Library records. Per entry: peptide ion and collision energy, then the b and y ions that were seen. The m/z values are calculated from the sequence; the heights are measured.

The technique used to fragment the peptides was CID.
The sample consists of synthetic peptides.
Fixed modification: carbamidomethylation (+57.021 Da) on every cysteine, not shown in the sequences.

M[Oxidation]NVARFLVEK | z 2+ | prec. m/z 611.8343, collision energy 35
mz=262.09 | i=0.07 | assignment=b2
mz=276.16 | i=0.21 | assignment=y2
mz=294.65 | i=0.01 | assignment=b5 2+
mz=318.19 | i=0.01 | assignment=y5 2+
mz=361.15 | i=0.12 | assignment=b3
mz=368.18 | i=0.03 | assignment=b6 2+
mz=375.22 | i=0.18 | assignment=y3
mz=396.24 | i=0.01 | assignment=y6 2+
mz=424.73 | i=0.06 | assignment=b7 2+
mz=431.76 | i=0.01 | assignment=y7 2+
mz=432.19 | i=0.03 | assignment=b4
mz=474.26 | i=0.09 | assignment=b8 2+
mz=481.30 | i=0.04 | assignment=y8 2+
mz=488.31 | i=0.05 | assignment=y4
mz=538.32 | i=0.02 | assignment=y9 2+
mz=538.78 | i=0.09 | assignment=b9 2+
mz=588.29 | i=0.10 | assignment=b5
mz=635.38 | i=0.07 | assignment=y5
mz=735.36 | i=0.08 | assignment=b6
mz=791.48 | i=0.07 | assignment=y6
mz=848.44 | i=0.43 | assignment=b7
mz=862.51 | i=0.25 | assignment=y7
mz=947.51 | i=1.00 | assignment=b8
mz=961.58 | i=0.09 | assignment=y8
mz=1075.63 | i=0.02 | assignment=y9
mz=1076.56 | i=0.64 | assignment=b9

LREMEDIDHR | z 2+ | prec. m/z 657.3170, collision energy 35
mz=270.19 | i=0.01 | assignment=b2
mz=312.18 | i=0.58 | assignment=y2
mz=328.16 | i=0.01 | assignment=y5 2+
mz=330.16 | i=0.01 | assignment=b5 2+
mz=387.68 | i=0.01 | assignment=b6 2+
mz=392.68 | i=0.01 | assignment=y6 2+
mz=399.24 | i=0.01 | assignment=b3
mz=427.20 | i=0.01 | assignment=y3
mz=444.22 | i=0.01 | assignment=b7 2+
mz=458.20 | i=0.01 | assignment=y7 2+
mz=530.28 | i=0.01 | assignment=b4
mz=540.29 | i=0.12 | assignment=y4
mz=570.26 | i=0.01 | assignment=b9 2+
mz=600.77 | i=0.02 | assignment=y9 2+
mz=659.32 | i=0.01 | assignment=b5
mz=774.35 | i=0.19 | assignment=b6
mz=784.36 | i=0.01 | assignment=y6
mz=887.43 | i=0.01 | assignment=b7
mz=915.40 | i=0.01 | assignment=y7
mz=1002.46 | i=1.00 | assignment=b8
mz=1044.44 | i=0.02 | assignment=y8
mz=1139.52 | i=0.05 | assignment=b9

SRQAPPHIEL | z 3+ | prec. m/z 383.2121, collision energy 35
mz=132.10 | i=0.05 | assignment=y1
mz=186.60 | i=0.01 | assignment=b3 2+
mz=222.12 | i=0.05 | assignment=b4 2+
mz=244.14 | i=0.01 | assignment=b2
mz=261.14 | i=0.01 | assignment=y2
mz=270.65 | i=0.11 | assignment=b5 2+
mz=304.67 | i=0.01 | assignment=y5 2+
mz=319.17 | i=0.01 | assignment=b6 2+
mz=353.20 | i=0.06 | assignment=y6 2+
mz=372.20 | i=0.03 | assignment=b3
mz=374.23 | i=0.12 | assignment=y3
mz=387.70 | i=0.01 | assignment=b7 2+
mz=388.72 | i=0.01 | assignment=y7 2+
mz=443.24 | i=0.05 | assignment=b4
mz=444.25 | i=0.05 | assignment=b8 2+
mz=452.75 | i=0.01 | assignment=y8 2+
mz=508.77 | i=1.00 | assignment=b9 2+
mz=511.29 | i=0.01 | assignment=y4
mz=530.80 | i=0.01 | assignment=y9 2+
mz=540.29 | i=0.01 | assignment=b5
mz=608.34 | i=0.05 | assignment=y5
mz=637.34 | i=0.01 | assignment=b6
mz=705.39 | i=0.04 | assignment=y6
mz=774.40 | i=0.01 | assignment=b7
mz=776.43 | i=0.01 | assignment=y7

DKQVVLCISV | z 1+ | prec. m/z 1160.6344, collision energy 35
mz=372.19 | i=0.01 | assignment=b3
mz=471.26 | i=0.02 | assignment=b4
mz=478.23 | i=0.01 | assignment=y4
mz=570.32 | i=0.11 | assignment=b5
mz=591.32 | i=0.01 | assignment=y5
mz=683.41 | i=0.22 | assignment=b6
mz=690.39 | i=0.02 | assignment=y6
mz=789.45 | i=0.01 | assignment=y7
mz=843.44 | i=0.24 | assignment=b7
mz=917.51 | i=0.03 | assignment=y8
mz=956.52 | i=1.00 | assignment=b8
mz=1043.56 | i=0.44 | assignment=b9
mz=1045.61 | i=0.12 | assignment=y9

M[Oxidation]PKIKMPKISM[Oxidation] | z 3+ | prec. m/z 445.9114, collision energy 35
mz=166.05 | i=0.07 | assignment=y1
mz=187.10 | i=0.01 | assignment=b3 2+
mz=245.10 | i=0.03 | assignment=b2
mz=253.09 | i=0.06 | assignment=y2
mz=296.16 | i=0.40 | assignment=y5 2+
mz=307.69 | i=0.06 | assignment=b5 2+
mz=361.68 | i=0.26 | assignment=y6 2+
mz=366.17 | i=0.03 | assignment=y3
mz=373.19 | i=0.75 | assignment=b3
mz=373.21 | i=0.75 | assignment=b6 2+
mz=482.27 | i=0.10 | assignment=y8 2+
mz=486.27 | i=0.09 | assignment=b4
mz=494.26 | i=0.03 | assignment=y4
mz=542.32 | i=0.04 | assignment=b9 2+
mz=546.32 | i=0.13 | assignment=y9 2+
mz=585.84 | i=0.19 | assignment=b10 2+
mz=591.32 | i=1.00 | assignment=y5
mz=594.85 | i=0.28 | assignment=y10 2+
mz=614.37 | i=0.22 | assignment=b5
mz=722.36 | i=0.09 | assignment=y6
mz=745.41 | i=0.06 | assignment=b6
mz=842.46 | i=0.01 | assignment=b7
mz=850.45 | i=0.01 | assignment=y7
mz=963.54 | i=0.01 | assignment=y8
mz=970.56 | i=0.01 | assignment=b8

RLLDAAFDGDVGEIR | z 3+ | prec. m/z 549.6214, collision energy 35
mz=175.12 | i=0.02 | assignment=y1
mz=192.14 | i=0.01 | assignment=b3 2+
mz=209.13 | i=0.01 | assignment=y3 2+
mz=270.19 | i=0.01 | assignment=b2
mz=285.17 | i=0.01 | assignment=b5 2+
mz=287.17 | i=0.01 | assignment=y5 2+
mz=288.20 | i=0.05 | assignment=y2
mz=320.69 | i=0.02 | assignment=b6 2+
mz=344.68 | i=0.01 | assignment=y6 2+
mz=373.20 | i=0.02 | assignment=y7 2+
mz=383.28 | i=0.01 | assignment=b3
mz=394.23 | i=0.08 | assignment=b7 2+
mz=417.25 | i=0.06 | assignment=y3
mz=430.71 | i=0.07 | assignment=y8 2+
mz=451.74 | i=0.10 | assignment=b8 2+
mz=474.27 | i=1.00 | assignment=y4
mz=480.25 | i=0.05 | assignment=b9 2+
mz=498.30 | i=0.02 | assignment=b4
mz=504.24 | i=0.24 | assignment=y9 2+
mz=537.76 | i=0.25 | assignment=b10 2+
mz=569.34 | i=0.04 | assignment=b5
mz=573.34 | i=0.13 | assignment=y5
mz=575.28 | i=0.02 | assignment=y11 2+
mz=587.30 | i=0.26 | assignment=b11 2+
mz=615.81 | i=0.05 | assignment=b12 2+
mz=632.79 | i=0.02 | assignment=y12 2+
mz=640.38 | i=0.26 | assignment=b6
mz=680.33 | i=0.07 | assignment=b13 2+
mz=688.36 | i=0.06 | assignment=y6
mz=689.34 | i=0.03 | assignment=y13 2+
mz=736.87 | i=0.02 | assignment=b14 2+
mz=745.38 | i=0.06 | assignment=y7
mz=787.45 | i=0.08 | assignment=b7
mz=860.41 | i=0.08 | assignment=y8
mz=902.47 | i=0.03 | assignment=b8
mz=959.49 | i=0.01 | assignment=b9
mz=1007.48 | i=0.01 | assignment=y9
mz=1074.52 | i=0.03 | assignment=b10
mz=1078.52 | i=0.01 | assignment=y10
mz=1230.61 | i=0.01 | assignment=b12

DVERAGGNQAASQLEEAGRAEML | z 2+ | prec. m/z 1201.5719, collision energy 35
mz=392.18 | i=0.01 | assignment=y3
mz=463.22 | i=0.01 | assignment=y4
mz=500.25 | i=0.03 | assignment=b4
mz=535.25 | i=0.01 | assignment=b11 2+
mz=571.28 | i=0.01 | assignment=b5
mz=578.77 | i=0.01 | assignment=b12 2+
mz=619.32 | i=0.01 | assignment=y5
mz=623.81 | i=0.01 | assignment=y11 2+
mz=628.30 | i=0.01 | assignment=b6
mz=667.32 | i=0.01 | assignment=y12 2+
mz=676.34 | i=0.02 | assignment=y6
mz=685.33 | i=0.01 | assignment=b7
mz=699.34 | i=0.01 | assignment=b14 2+
mz=738.36 | i=0.01 | assignment=y14 2+
mz=747.38 | i=0.12 | assignment=y7
mz=799.37 | i=0.02 | assignment=b8
mz=802.39 | i=0.01 | assignment=y15 2+
mz=828.38 | i=0.01 | assignment=b16 2+
mz=859.41 | i=0.01 | assignment=y16 2+
mz=876.42 | i=0.10 | assignment=y8
mz=916.43 | i=0.01 | assignment=y18 2+
mz=927.43 | i=0.02 | assignment=b9
mz=970.46 | i=0.09 | assignment=b19 2+
mz=998.47 | i=0.03 | assignment=b10
mz=1005.47 | i=0.04 | assignment=y9
mz=1005.98 | i=0.04 | assignment=b20 2+
mz=1030.00 | i=0.23 | assignment=y20 2+
mz=1069.50 | i=0.05 | assignment=b11
mz=1070.50 | i=0.26 | assignment=b21 2+
mz=1094.52 | i=0.04 | assignment=y21 2+
mz=1118.55 | i=0.05 | assignment=y10
mz=1144.06 | i=1.00 | assignment=y22 2+
mz=1156.53 | i=0.03 | assignment=b12
mz=1246.61 | i=0.02 | assignment=y11
mz=1284.59 | i=0.02 | assignment=b13
mz=1333.64 | i=0.05 | assignment=y12
mz=1397.68 | i=0.03 | assignment=b14
mz=1404.68 | i=0.04 | assignment=y13
mz=1475.72 | i=0.05 | assignment=y14
mz=1526.72 | i=0.11 | assignment=b15
mz=1603.77 | i=0.02 | assignment=y15
mz=1655.76 | i=0.12 | assignment=b16
mz=1717.82 | i=0.01 | assignment=y16
mz=1726.80 | i=0.03 | assignment=b17
mz=1774.84 | i=0.02 | assignment=y17
mz=1783.82 | i=0.01 | assignment=b18
mz=1831.86 | i=0.03 | assignment=y18
mz=1902.90 | i=0.03 | assignment=y19